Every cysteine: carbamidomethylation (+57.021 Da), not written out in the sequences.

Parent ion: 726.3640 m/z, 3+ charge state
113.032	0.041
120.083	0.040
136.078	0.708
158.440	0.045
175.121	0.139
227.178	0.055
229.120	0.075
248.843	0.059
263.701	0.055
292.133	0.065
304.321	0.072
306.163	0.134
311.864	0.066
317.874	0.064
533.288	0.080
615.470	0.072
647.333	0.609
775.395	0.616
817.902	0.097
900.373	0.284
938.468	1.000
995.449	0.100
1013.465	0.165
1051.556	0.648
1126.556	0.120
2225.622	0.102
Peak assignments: y1 175.12, y2 306.16, y4 533.29, y5 647.33, y6 775.40, y7 938.47, y8 1051.56, b2 229.12, b7 900.37, b8 1013.47, b9 1126.56, b8-H2O 995.45, internal-LI 227.18, internal-YQ 292.13, imm Y 136.08
Interpretation: IDYEYSELILYQNQVMR
Reliability: 0.99
Theoretical neutral mass: 2176.0511 Da | Mass error: +8.8 ppm | Matched intensity: 87% | Source protein: N-alpha-acetyltransferase 16, NatA auxiliary subunit (NAA16, Q6N069) | Organism: Homo sapiens | Observed mass: 2176.070 Da

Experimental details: The sample was obtained from Homo sapiens. The digesting enzyme was trypsin. The data were collected using HCD fragmentation.